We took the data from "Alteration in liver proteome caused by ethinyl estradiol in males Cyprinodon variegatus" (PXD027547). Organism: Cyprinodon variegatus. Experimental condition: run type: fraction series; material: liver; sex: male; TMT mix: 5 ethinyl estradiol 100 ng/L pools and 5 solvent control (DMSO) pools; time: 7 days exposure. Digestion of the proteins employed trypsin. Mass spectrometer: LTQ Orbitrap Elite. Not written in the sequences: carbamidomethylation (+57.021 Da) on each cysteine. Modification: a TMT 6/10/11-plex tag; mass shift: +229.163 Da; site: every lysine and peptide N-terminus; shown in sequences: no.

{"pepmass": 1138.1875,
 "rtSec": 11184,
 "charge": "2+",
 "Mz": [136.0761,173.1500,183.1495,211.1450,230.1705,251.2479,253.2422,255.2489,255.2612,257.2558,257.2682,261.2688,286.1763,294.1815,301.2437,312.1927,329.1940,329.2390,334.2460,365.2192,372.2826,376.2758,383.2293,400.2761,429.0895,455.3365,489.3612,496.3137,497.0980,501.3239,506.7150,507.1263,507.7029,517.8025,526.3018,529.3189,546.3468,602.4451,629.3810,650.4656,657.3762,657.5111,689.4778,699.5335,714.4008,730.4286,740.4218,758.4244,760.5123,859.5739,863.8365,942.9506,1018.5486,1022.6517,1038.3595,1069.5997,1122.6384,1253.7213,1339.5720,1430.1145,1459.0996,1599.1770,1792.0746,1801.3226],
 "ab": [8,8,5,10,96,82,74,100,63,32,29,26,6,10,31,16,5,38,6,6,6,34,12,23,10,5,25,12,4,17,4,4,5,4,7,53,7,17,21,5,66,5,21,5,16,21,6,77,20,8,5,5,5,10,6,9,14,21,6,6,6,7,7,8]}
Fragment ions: y1 +K (376.2758), y2 +I (489.3612), y3 +L (602.4451), y4 +S (689.4778), y5 +A (760.5123), y6 +V (859.5739), y7 +Y (1022.6517), b1 +V (329.2390), b2 +A (400.2761), b3 +E (529.3189), b4 +Q (657.3762), b5 +T (758.4244), b8 +PLT (1069.5997), b10 +AL (1253.7213), b5-H2O (740.4218), b9-H2O (1122.6384), a1 (301.2437), a2 (372.2826), a3 (501.3239), a4 (629.3810), a5 (730.4286), internal LTA (286.1763), internal TPL-H2O (294.1815), internal TPL (312.1927), internal PLTA (383.2293), internal PLTAL (496.3137), Imm-Y (136.0761), tag ion (230.1705)
Possible identities:
1. VAEQTPLTALYVASLIK (99%)
PTMs: only the fixed ones
Calculated mass: 2274.3605 Da
Mass error: -0.0 ppm
Protein match: aldehyde dehydrogenase (NAD(+)) (A0A3Q2D3U8)
Residues: 210-226
Measured neutral mass: 2274.360 Da